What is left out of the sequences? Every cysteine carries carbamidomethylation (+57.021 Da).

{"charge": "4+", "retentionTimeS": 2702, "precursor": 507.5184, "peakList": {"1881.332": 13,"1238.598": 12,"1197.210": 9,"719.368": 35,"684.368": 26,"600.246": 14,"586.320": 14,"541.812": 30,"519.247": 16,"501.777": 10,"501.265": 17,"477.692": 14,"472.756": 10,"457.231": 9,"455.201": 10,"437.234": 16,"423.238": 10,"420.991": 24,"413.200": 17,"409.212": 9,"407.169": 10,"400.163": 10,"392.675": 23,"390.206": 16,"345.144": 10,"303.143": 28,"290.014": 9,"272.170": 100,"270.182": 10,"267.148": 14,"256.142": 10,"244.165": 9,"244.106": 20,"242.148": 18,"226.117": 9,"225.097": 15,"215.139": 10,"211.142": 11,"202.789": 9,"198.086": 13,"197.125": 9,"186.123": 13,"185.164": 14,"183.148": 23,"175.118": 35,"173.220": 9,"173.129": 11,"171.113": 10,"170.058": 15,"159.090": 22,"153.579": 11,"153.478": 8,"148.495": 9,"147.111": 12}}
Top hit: HSLREHLAGLGHSIEQSR - confident, 99%
Molecular formula: C85H139N31O27; Monoisotopic mass: 2026.0457 Da; Precursor error: -0.6 ppm; Intensity explained: 24%; Cleavages seen: 11 of 17; Protein: Chromosome partition protein Smc (smc, A0A0K2G869); Residues: 865-882; Order not fixed by the main ion series: H1-S2, L3-H6, S13-I14, Q16-S17
Marked peaks:
175.118 y1
225.097 b2
242.148 internal-LAG
390.206 y3
423.238 y12+++
437.234 b7++
457.231 y8++
472.756 b8++
501.265 b9++
519.247 y4
586.320 b11++
719.368 y6

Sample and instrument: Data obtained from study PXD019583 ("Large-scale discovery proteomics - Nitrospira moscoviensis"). Biological source: Nitrospira moscoviensis. The peptides come from proteins digested with trypsin. Mass spectrometer used: Q Exactive.